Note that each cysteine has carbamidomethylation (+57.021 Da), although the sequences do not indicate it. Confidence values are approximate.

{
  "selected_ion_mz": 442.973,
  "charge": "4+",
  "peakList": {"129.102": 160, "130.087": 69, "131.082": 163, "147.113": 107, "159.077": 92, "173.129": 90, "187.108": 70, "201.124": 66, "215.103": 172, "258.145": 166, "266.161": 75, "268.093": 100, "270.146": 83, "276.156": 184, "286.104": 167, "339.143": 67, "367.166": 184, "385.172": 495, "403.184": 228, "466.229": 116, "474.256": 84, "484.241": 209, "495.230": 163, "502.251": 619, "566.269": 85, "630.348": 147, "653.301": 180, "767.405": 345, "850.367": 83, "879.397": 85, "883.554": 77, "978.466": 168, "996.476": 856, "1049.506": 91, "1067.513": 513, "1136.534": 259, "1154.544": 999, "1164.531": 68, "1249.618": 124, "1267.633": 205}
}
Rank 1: VDSTVLSAGGDHKPEEK (99%)
Mods: none
Chemical formula: C74H121N21O29
Explained intensity: 82%
Taxon: Trichoplusia ni
Measured neutral mass: 1767.863 Da
Order not fixed by the main ion series: V1-D2, S3-T4, G9-D11, P14-E15
Identified fragments: 129.102 = y1-H2O, 130.087 = y1-NH3, 131.082 = internal SA-CO, 147.113 = y1, 159.077 = internal SA, 173.129 = internal TV-CO, 187.108 = a2, 201.124 = internal TV, 215.103 = b2, 258.145 = y2-H2O, 266.161 = internal HK, 276.156 = y2, 385.172 = b4-H2O, 403.184 = b4, 474.256 = a5, 484.241 = b5-H2O, 502.251 = b5, 630.348 = y5, 767.405 = y6, 978.466 = y9-H2O, 996.476 = y9, 1049.506 = y10-H2O, 1067.513 = y10, 1136.534 = y11-H2O, 1154.544 = y11, 1249.618 = b13-H2O, 1267.633 = b13

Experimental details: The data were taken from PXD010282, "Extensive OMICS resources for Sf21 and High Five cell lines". The study covers Spodoptera frugiperda and Trichoplusia ni. Experimental condition: strain: High Five; material: cells; extract: tryptic peptides, high pH reversed-phase prefractionated; method: MaxQuant Andromeda peak list, HCD FTMS. Proteolytic enzyme: trypsin. Processing: isotope clusters collapsed and converted to charge 1; other peaks left as measured.